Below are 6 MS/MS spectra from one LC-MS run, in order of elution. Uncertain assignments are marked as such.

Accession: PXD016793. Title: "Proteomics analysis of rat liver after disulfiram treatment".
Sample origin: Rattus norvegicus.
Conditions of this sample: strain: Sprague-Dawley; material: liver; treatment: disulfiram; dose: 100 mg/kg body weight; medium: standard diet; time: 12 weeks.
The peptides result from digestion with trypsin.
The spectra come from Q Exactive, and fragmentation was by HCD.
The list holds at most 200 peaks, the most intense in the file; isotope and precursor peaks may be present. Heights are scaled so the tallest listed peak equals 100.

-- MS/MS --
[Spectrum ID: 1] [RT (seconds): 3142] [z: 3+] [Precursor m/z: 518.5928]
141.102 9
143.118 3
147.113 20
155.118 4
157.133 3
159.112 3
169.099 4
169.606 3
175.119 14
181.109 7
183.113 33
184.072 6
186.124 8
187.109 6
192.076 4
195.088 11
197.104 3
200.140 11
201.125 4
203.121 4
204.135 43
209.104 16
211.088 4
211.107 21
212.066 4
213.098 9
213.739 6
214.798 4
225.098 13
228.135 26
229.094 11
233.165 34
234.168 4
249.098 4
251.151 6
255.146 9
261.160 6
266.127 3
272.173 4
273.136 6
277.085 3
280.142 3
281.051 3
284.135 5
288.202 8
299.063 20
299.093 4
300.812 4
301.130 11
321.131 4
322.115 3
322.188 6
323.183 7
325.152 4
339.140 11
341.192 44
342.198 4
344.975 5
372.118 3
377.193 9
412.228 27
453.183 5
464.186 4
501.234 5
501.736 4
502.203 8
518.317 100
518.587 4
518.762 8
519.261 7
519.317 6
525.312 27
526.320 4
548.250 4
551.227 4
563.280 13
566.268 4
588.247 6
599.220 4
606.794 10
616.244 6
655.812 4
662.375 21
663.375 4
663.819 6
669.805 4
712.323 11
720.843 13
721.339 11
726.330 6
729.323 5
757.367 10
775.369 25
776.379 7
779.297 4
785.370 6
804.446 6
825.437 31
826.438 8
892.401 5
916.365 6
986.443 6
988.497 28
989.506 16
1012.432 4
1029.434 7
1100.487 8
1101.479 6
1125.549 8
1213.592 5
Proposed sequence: LNNSHYYHLAHGK, confident
Chemical formula: C70H100N22O19
Matched intensity: 54%
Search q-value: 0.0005
Observed mass: 1552.757 Da
What each peak is:
341.19 y3
204.14 y2
825.44 y7
988.50 y8
525.31 y5
412.23 y4
228.14 b2
662.38 y6
211.11 b2-NH3
147.11 y1
989.51 y8 iso1
209.10 AH internal
225.10 SH internal
563.28 y9++
720.84 y12++
229.09 NN internal
721.34 y12++ iso1
195.09 HG internal
301.13 HY internal
200.14 a2
339.14 NSH internal
712.32 y12-NH3++
606.79 y10++
502.20 NSHY internal
1125.55 y9
826.44 y7 iso1
186.12 y2-H2O
181.11 AH-CO internal
1029.43 b8
323.18 y6-NH3++
187.11 y2-NH3
322.19 HLA internal
663.82 y11++
251.15 HL internal
273.14 HY-CO internal
1213.59 b10
453.18 NNSH internal
729.32 b6
892.40 b7
663.38 y6 iso1
1012.43 b8-NH3
548.25 b5-H2O
518.59 prec+++
566.27 b5
342.20 y3 iso1
551.23 SHYY internal
526.32 y5 iso1
321.13 NSH-H2O internal
325.15 b3-NH3
197.10 SH-CO internal

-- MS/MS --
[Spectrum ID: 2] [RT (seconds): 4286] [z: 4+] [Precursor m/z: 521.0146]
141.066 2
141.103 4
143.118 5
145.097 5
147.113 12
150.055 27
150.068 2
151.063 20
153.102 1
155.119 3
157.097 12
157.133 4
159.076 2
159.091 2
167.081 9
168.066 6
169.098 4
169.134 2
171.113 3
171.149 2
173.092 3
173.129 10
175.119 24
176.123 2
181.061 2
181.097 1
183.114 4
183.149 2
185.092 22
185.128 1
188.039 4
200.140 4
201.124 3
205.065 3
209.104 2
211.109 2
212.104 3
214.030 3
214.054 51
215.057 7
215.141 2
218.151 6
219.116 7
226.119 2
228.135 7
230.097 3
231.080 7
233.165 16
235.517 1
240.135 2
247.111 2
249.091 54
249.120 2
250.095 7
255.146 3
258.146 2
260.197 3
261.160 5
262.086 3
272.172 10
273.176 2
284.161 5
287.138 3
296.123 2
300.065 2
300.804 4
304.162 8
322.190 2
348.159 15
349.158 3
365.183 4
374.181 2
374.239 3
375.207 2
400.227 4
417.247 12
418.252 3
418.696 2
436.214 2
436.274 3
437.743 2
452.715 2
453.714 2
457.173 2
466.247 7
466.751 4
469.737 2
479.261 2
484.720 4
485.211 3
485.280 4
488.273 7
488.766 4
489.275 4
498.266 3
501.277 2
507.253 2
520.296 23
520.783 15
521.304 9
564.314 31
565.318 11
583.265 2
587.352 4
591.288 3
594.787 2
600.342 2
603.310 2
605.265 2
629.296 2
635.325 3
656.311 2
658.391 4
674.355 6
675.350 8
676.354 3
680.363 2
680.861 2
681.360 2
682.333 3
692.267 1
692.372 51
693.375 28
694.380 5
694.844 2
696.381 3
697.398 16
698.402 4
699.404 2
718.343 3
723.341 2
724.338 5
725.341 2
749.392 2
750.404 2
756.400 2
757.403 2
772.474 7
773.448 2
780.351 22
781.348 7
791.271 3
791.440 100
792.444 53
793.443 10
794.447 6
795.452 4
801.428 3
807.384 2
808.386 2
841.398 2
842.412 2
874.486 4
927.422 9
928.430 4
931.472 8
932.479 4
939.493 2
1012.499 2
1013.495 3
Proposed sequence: INM(+15.99)AHLC(+57.02)IVGC(+57.02)HAVNGVAK selected as M+1, likely
Observed mass: 2080.029 Da (M+1 peak)
What each peak is:
147.11 y1
488.27 y5
228.14 b2
218.15 y2
658.39 y7
200.14 a2
587.35 y6
489.28 y5 iso1
201.12 y2-NH3
1013.50 y10 iso1
374.24 y4
583.27 b5
1012.50 y10
211.11 b2-NH3
749.39 y14++
656.31 y18+++
469.74 y9-NH3++

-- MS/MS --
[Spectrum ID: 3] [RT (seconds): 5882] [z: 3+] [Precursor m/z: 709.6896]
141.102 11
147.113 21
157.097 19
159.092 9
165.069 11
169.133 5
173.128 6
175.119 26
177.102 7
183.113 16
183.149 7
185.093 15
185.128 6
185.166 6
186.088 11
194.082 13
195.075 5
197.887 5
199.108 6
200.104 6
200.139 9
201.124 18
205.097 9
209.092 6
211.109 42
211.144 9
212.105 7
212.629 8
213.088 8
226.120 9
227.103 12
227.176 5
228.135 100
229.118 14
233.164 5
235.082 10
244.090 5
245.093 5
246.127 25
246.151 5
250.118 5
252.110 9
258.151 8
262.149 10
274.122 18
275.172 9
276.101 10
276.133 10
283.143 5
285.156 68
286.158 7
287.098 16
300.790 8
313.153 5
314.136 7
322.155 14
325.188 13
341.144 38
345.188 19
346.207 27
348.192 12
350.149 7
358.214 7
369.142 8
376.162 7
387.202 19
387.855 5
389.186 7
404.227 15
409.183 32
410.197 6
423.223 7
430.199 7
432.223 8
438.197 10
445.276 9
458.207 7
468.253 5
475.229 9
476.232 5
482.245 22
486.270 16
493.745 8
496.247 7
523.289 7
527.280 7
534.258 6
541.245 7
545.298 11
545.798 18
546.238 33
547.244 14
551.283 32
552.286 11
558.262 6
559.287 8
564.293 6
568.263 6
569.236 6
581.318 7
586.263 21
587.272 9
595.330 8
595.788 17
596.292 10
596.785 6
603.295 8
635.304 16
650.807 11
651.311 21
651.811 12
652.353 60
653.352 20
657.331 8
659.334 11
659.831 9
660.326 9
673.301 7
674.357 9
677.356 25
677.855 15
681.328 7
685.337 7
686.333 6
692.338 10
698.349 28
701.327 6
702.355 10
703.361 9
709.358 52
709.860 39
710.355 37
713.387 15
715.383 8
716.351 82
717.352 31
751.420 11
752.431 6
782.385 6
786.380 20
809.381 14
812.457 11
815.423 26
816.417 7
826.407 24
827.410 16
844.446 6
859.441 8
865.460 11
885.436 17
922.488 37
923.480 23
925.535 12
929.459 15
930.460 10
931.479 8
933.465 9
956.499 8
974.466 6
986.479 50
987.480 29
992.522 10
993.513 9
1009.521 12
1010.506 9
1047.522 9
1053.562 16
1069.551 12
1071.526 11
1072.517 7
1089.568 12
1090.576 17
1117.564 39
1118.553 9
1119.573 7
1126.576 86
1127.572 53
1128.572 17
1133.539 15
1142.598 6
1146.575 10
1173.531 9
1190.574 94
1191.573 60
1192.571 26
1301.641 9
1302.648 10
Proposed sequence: PENPLFQPSPSM(+15.99)NNLVAQK, confident
Chemical formula: C93H147N25O30S
Matched intensity: 13%
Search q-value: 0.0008
Observed mass: 2126.047 Da
What each peak is:
1117.56 y10
341.14 b3
551.28 b5
698.35 b6
346.21 y3
826.41 b7
147.11 y1
1053.56 y10-CH4SO
827.41 b7 iso1
809.38 b7-NH3
227.10 b2
552.29 b5 iso1
1302.65 y12 iso1
438.20 b4
445.28 y4
1301.64 y12
275.17 y2
559.29 y10++
523.29 a5
681.33 b6-NH3
209.09 b2-H2O
534.26 b5-NH3
199.11 a2
313.15 a3

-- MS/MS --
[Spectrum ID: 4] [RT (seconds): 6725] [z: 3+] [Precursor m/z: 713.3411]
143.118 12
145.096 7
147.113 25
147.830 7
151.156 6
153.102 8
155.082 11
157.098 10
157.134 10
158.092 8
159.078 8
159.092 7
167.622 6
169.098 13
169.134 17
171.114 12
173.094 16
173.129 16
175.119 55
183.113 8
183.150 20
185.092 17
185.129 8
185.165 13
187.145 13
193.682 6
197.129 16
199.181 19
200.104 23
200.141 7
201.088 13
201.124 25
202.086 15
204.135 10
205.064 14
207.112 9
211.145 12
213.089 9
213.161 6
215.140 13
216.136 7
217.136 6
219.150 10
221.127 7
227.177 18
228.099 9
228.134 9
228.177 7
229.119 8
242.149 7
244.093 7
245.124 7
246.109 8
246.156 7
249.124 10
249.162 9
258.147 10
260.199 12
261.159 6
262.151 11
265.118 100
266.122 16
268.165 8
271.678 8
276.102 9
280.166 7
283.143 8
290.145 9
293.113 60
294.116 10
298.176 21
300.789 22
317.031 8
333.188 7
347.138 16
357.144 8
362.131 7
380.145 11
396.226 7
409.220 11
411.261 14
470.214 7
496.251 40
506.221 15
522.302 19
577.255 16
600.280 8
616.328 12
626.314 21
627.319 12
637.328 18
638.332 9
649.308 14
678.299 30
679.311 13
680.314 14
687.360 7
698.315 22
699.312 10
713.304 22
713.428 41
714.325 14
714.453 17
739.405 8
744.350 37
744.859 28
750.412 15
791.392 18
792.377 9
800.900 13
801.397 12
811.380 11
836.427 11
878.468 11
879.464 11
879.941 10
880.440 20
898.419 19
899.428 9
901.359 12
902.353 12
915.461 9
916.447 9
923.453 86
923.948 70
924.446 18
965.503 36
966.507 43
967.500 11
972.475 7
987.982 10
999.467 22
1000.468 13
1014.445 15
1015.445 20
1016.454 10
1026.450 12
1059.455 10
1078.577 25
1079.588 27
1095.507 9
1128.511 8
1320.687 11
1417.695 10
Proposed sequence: unassigned
Observed mass: 2137.001 Da

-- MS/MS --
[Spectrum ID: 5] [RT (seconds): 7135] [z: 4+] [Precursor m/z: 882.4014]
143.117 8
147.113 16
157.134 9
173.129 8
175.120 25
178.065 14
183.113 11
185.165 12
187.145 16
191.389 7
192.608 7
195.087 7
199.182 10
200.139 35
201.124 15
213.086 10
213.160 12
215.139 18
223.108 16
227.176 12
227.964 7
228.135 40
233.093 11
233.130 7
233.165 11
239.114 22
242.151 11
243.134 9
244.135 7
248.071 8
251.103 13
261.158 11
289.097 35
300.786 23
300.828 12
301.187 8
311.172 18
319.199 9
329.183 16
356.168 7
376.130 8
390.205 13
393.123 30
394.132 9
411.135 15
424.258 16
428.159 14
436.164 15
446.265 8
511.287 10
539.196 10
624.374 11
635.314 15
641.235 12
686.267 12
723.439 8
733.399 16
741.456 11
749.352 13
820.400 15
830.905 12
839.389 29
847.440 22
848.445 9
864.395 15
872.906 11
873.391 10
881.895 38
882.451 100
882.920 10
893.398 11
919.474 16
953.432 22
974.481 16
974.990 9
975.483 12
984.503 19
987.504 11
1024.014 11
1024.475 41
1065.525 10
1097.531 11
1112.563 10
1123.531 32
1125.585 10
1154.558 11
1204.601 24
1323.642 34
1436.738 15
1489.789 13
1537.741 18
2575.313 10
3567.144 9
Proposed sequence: YSC(+57.02)QFIEMC(+57.02)LM(+15.99)VTADHGPAVSGAHNTIIC(+57.02)AR selected as M+1, probable; else YSC(+57.02)QFIEM(+15.99)C(+57.02)LMVTADHGPAVSGAHNTIIC(+57.02)AR selected as M+1, unlikely
Chemical formula: C148H233N43O47S5
Matched intensity: 24%
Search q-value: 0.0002
Observed mass: 3525.576 Da (M+1 peak)
What each peak is, taking the likeliest candidate:
393.12 b3-H2O
175.12 y1
847.44 y7
984.50 y8
311.17 NTI-H2O internal
974.48 y19++
329.18 NTI internal
733.40 y6
223.11 a2
436.16 C(+57.02)QF internal
411.14 b3
390.21 FIE internal
251.10 b2
686.27 b5
975.48 y19++ iso2
233.09 b2-H2O
1097.53 y21++
1024.01 y20++
539.20 b4
1112.56 y10
1065.53 y21-CH4SO++
848.45 y7 iso1
974.99 y19++ iso1
376.13 SC(+57.02)Q internal
195.09 y3-NH3++

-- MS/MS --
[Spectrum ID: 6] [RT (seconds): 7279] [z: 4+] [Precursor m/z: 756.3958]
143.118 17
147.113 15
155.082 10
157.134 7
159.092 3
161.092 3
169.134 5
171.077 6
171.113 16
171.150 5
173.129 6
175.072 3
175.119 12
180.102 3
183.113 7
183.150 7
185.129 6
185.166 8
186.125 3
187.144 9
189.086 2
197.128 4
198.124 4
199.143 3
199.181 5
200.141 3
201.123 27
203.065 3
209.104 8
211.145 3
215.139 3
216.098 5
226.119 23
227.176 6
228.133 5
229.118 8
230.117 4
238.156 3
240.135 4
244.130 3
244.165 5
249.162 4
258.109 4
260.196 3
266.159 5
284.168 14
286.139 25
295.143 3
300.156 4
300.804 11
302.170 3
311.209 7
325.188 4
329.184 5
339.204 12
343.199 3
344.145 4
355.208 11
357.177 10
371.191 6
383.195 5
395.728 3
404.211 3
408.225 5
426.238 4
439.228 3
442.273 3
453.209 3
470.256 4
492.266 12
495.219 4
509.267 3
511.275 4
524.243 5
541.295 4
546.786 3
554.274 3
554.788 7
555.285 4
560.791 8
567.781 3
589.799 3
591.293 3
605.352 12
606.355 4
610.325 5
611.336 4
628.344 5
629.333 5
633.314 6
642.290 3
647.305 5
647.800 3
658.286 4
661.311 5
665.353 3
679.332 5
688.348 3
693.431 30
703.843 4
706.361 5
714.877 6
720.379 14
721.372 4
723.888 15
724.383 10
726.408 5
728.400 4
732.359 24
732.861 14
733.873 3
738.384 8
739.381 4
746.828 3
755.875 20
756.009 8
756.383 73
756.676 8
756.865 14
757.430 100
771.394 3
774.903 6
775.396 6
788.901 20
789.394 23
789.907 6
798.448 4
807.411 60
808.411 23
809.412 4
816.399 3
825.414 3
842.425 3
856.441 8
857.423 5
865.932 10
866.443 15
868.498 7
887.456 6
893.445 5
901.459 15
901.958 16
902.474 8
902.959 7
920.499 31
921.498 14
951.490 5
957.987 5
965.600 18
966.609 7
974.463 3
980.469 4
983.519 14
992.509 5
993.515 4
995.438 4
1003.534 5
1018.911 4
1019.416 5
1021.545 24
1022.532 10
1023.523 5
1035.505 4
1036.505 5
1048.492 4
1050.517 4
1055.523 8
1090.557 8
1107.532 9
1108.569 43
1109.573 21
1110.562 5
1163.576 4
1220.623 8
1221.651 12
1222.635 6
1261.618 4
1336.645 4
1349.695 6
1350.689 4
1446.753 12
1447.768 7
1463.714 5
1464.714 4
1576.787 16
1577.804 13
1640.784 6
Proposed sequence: VADALAK(+57.02)AADHVEDLPGALSTLSDLHAHK, likely
Observed mass: 3021.554 Da
What each peak is:
807.41 y7
1108.57 y10
920.50 y8
201.12 LS internal
286.14 b3
1021.55 y9
732.36 b14++
226.12 PGA internal
808.41 y7 iso1
789.39 y7-H2O
1109.57 y10 iso1
788.90 b15++
143.12 a2
171.11 b2
1576.79 b15
901.96 b18++ iso1
901.46 b18++
723.89 y14++
147.11 y1
720.38 y6
921.50 y8 iso1
732.86 b14++ iso1
284.17 y2
983.52 b10
1577.80 b15 iso1
1221.65 y11
605.35 y5
1446.75 y14
492.27 y4
339.20 LPGA internal
355.21 y3
724.38 y14++ iso1
865.93 b17++
357.18 b4
155.08 PG internal
187.14 TL-CO internal
902.47 y17++
229.12 VE internal
209.10 HA internal
1090.56 y10-H2O
560.79 b11++
1447.77 y14 iso1
157.13 AL-CO internal
554.79 y10++
183.15 LP-CO internal
868.50 b9
183.11 LS-H2O internal
371.19 ADAL internal
185.13 AL internal
173.13 LS-CO internal
714.88 y14-H2O++
171.08 ST-H2O internal
893.45 y17-H2O++
610.33 b12++
726.41 b7
266.16 y2-H2O
1003.53 y9-H2O
951.49 y27+++
857.42 b17-NH3++
992.51 b20-H2O++
1463.71 b14
383.20 DLPG internal
957.99 b19++
329.18 a4
1464.71 b14 iso1
470.26 b5
606.36 y5 iso1
197.13 TL-H2O internal
511.28 y9++
555.29 y10++ iso1
258.11 ADA internal
809.41 y7 iso2
300.16 DAL internal
344.15 VED internal
426.24 b9-NH3++
541.30 b6
302.17 LST internal
215.14 TL internal
211.15 LP internal
404.21 y7++
203.07 SD internal
453.21 SDLH internal
161.09 ST-CO internal
175.07 SD-CO internal
189.09 ST internal